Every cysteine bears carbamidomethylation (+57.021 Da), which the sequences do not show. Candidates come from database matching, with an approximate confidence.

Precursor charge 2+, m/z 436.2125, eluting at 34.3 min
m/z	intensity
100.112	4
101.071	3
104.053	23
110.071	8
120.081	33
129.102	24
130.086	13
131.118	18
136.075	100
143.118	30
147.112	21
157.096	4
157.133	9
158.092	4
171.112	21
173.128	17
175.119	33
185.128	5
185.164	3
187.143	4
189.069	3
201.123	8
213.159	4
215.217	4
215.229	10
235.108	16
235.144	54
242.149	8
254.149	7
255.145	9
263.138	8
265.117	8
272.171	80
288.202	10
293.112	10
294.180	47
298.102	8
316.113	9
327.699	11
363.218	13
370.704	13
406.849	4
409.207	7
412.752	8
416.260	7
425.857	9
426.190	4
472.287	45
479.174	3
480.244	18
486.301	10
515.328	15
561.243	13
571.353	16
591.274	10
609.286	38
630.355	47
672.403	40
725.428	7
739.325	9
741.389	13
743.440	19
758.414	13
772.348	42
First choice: VYEADFK (prob. 99%)
Modified residues: none; Calculated mass: 870.4123 Da; Explained intensity: 39%; From protein: Transcription factor A, mitochondrial (Tfam, P40630); Taxon: Mus musculus
Annotated peaks: 136.075 [imm. Y]; 235.144 [a2]; 294.180 [y2]; 772.348 [y6]; 609.286 [y5]; 120.081 [imm. F]; 129.102 [y1-H2O]; 147.112 [y1]; 480.244 [y4]; 130.086 [y1-NH3]; 591.274 [y5-H2O]; 316.113 [int(EAD)]; 263.138 [b2]; 298.102 [int(EAD-H2O)]; 409.207 [y3]; 479.174 [int(YEAD)]

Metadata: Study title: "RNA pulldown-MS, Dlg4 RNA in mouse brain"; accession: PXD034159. Species of origin: Mus musculus. Sample details: material: brain lysate; extract: RNA pulldown eluate (biotin elution). The protease here was trypsin. MS used: Q Exactive HF.